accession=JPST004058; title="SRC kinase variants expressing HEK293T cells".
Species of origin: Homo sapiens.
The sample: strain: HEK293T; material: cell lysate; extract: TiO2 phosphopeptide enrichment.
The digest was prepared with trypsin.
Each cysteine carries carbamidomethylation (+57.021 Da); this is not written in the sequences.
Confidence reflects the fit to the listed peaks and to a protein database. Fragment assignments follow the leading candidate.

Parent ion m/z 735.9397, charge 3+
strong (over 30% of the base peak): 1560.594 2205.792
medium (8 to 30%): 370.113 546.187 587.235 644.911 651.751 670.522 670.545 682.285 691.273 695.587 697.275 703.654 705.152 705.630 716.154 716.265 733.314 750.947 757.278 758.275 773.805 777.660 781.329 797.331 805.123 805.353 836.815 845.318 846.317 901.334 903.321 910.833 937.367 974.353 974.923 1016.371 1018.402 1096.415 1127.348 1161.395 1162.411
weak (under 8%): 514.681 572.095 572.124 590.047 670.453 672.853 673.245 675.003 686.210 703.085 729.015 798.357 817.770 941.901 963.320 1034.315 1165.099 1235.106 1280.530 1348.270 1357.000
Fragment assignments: y7 (903.321), y9^2+ +NR (587.235), y10^2+ +E (651.751), y11^2+ +E (716.265), y12 +E (1560.594), y13^2+ +E (845.318), y15^2+ +EE (974.353), y7-98 (805.353), y13-17^2+ (836.815), y14-17^2+ (901.334), prec (2205.792)
Interpretation: EEEEEEEENRMS(ph)EEAEK, 0.90
Elemental formula: C82H129N22O45PS
Monoisotopic mass: 2204.7940 Da
Error: +1.5 ppm
Explained intensity: 35%
Backbone bonds with an ion: 7 of 16
Protein: Protein FAM177A1 (FAM177A1, Q8N128)
Residues: 145-161
Taxon: Homo sapiens
Observed mass: 2204.797 Da